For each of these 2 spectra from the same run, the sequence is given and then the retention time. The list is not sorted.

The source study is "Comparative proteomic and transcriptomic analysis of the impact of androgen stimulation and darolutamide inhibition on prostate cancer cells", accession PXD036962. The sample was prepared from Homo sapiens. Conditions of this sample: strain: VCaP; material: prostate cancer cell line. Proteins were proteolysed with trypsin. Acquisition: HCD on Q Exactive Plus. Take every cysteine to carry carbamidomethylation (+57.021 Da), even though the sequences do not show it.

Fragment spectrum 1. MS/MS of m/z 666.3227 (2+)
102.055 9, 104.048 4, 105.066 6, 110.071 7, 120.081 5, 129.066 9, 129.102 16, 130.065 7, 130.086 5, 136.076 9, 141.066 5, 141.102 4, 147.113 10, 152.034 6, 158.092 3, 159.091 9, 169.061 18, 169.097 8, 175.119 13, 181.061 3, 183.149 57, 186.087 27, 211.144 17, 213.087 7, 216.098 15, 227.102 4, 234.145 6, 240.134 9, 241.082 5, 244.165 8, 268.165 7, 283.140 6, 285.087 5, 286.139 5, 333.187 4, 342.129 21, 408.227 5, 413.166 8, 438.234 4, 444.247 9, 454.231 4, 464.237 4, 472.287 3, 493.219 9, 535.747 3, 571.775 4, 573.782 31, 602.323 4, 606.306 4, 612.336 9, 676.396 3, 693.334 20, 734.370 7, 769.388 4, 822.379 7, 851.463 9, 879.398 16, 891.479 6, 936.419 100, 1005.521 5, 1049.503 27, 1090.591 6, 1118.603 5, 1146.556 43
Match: GQPLGGESICSAR
Reliability: 99%
Assignments: {"102.055": "imm E", "158.092": "a2+", "169.061": "b2-NH3+", "175.119": "y1+", "183.149": "int PL-CO", "186.087": "b2+", "211.144": "int PL", "268.165": "int PLG", "283.140": "b3+", "333.187": "y3+", "454.231": "int PLGGE", "493.219": "y4+", "573.782": "y11++", "606.306": "y5+", "693.334": "y6+", "822.379": "y7+", "879.398": "y8+", "936.419": "y9+", "1049.503": "y10+", "1146.556": "y11+"}
Retention time: 38.3 min

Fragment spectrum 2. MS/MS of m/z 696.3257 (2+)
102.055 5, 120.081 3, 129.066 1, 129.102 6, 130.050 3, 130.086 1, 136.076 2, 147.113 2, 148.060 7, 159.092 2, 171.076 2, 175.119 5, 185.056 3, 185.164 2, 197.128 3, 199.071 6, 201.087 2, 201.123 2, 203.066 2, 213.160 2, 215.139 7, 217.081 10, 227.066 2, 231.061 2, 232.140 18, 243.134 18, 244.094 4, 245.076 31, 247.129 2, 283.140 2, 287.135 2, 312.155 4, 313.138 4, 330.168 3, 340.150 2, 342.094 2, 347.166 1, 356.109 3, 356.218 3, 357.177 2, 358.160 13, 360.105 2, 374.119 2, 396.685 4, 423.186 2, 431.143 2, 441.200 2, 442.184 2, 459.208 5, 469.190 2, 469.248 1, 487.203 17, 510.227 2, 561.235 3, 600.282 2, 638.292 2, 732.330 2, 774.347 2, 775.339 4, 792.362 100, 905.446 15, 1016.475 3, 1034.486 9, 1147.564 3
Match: N[Deamidated]ELEIPGQYDGR
Reliability: 99%
Assignments: {"102.055": "imm E", "136.076": "imm Y", "175.119": "y1+", "215.139": "int EL-CO", "217.081": "a2+", "227.066": "b2-H2O+", "232.140": "y2+", "243.134": "int EL", "245.076": "b2+", "283.140": "int PGQ", "330.168": "a3+", "340.150": "b3-H2O+", "347.166": "y3+", "356.218": "int LEI", "358.160": "b3+", "396.685": "y7++", "459.208": "a4+", "469.190": "b4-H2O+", "487.203": "b4+", "510.227": "y4+", "600.282": "b5+", "638.292": "y5+", "774.347": "y7-H2O+", "775.339": "y7-NH3+", "792.362": "y7+", "905.446": "y8+", "1016.475": "y9-H2O+", "1034.486": "y9+", "1147.564": "y10+"}
Retention time: 57.2 min